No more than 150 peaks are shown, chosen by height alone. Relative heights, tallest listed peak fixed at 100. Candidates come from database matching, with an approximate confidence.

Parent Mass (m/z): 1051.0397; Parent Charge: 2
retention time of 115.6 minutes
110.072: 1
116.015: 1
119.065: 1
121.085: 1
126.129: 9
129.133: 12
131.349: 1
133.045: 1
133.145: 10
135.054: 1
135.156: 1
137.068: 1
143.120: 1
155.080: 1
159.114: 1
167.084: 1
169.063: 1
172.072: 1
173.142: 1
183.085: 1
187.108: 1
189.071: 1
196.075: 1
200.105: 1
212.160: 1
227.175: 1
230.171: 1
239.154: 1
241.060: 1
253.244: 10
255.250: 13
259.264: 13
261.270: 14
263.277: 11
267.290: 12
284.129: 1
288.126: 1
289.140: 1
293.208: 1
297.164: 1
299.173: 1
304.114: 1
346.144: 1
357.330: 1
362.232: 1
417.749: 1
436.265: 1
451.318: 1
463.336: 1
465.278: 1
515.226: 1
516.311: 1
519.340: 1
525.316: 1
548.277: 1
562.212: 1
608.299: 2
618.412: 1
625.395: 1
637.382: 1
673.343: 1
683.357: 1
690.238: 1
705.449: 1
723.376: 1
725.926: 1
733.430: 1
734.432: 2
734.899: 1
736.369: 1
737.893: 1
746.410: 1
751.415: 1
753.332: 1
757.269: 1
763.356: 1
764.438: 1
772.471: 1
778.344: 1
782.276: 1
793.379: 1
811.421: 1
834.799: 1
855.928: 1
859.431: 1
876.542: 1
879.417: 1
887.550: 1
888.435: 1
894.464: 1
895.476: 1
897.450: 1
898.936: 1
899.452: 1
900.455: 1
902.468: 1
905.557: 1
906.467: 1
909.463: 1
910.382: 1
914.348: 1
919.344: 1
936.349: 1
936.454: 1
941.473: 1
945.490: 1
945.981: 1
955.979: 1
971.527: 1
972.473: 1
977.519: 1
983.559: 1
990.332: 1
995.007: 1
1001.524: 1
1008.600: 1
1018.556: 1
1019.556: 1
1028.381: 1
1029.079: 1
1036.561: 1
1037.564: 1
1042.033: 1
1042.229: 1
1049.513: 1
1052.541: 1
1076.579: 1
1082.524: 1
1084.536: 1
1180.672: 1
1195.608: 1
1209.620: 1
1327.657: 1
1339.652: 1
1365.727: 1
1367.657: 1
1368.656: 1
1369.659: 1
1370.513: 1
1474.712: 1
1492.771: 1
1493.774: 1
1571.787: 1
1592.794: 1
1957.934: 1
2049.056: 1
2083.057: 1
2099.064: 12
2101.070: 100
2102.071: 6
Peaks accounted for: 451.318 y(1), 637.382 y(3), 734.432 y(4), 894.464 y(5), 1082.524 y(7), 1195.608 y(8), 1365.727 y(10), 683.357 y(10)(2+), 1493.774 y(11), 362.232 b(1), 608.299 b(3), 736.369 b(4), 793.379 b(5), 906.467 b(6), 1019.556 b(7), 1076.579 b(8), 1367.657 b(10), 1001.524 b(7)-H2O, 465.278 a(2), 1339.652 a(10), 1042.033 precursor-H2O(2+), 2101.070 precursor, 126.129 reporter ion, 129.133 reporter ion, 133.145 reporter ion, 135.156 reporter ion, 2102.071 precursor isotope
Candidate: [TMTpro]-GMDQGLLGMC[Carbamidomethyl]PGEK[TMTpro]
Estimated confidence: 60%
Alternatives: another sequence or form, 40%
Measured neutral mass: 2100.065 Da

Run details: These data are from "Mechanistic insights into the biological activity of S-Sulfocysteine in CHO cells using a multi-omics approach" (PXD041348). The sample was sourced from Cricetulus griseus. The sample: run type: fraction series; strain: CHO-K1 GS; material: cells; extract: tryptic peptides, high pH reversed-phase fraction; fraction: fraction 3. Proteolysis: trypsin. The spectra were recorded on timsTOF Pro.